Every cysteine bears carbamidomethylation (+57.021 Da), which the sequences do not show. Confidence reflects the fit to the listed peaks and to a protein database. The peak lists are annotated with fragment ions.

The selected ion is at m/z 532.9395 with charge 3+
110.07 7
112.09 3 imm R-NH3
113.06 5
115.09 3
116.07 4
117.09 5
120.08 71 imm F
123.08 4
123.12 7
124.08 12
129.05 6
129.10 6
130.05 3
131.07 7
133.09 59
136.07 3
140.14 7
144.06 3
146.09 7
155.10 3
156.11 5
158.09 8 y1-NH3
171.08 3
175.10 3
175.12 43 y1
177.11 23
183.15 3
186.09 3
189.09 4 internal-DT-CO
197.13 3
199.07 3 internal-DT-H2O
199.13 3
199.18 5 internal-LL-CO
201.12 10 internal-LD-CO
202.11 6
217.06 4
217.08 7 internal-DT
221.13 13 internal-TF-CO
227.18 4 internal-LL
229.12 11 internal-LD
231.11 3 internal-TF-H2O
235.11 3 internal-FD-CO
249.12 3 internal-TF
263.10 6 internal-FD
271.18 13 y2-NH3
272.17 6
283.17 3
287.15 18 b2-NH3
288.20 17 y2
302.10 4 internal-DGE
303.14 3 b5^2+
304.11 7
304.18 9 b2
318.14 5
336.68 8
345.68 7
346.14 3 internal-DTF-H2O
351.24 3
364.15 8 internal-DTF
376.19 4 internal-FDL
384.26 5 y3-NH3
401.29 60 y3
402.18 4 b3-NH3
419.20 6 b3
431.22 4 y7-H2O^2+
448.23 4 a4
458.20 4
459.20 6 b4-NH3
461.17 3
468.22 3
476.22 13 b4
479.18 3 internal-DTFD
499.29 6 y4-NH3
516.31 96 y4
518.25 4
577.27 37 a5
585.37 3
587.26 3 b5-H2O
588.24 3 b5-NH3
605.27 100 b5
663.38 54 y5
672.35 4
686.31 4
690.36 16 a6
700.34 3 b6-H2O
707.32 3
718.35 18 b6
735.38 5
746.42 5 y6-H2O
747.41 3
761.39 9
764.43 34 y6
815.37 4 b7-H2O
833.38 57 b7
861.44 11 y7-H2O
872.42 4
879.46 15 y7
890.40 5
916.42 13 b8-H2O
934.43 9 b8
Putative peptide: FRDGELDTFDLLR (99%)
Error: +1.4 ppm; Share of listed intensity explained: 74%; Bond coverage: 11 of 12; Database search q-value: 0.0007; From protein: N-methylhydantoinase (MSMEI_3878, I7GB01); Residues: 610-622; Stretches of unproven order: F1-R2

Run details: Species of origin: Mycolicibacterium smegmatis MC2 155. Conditions of this sample: strain: MC2155; treatment: anti-FLAG co-immunoprecipitation. The protein sample was treated with trypsin for digestion. The instrument was Q Exactive.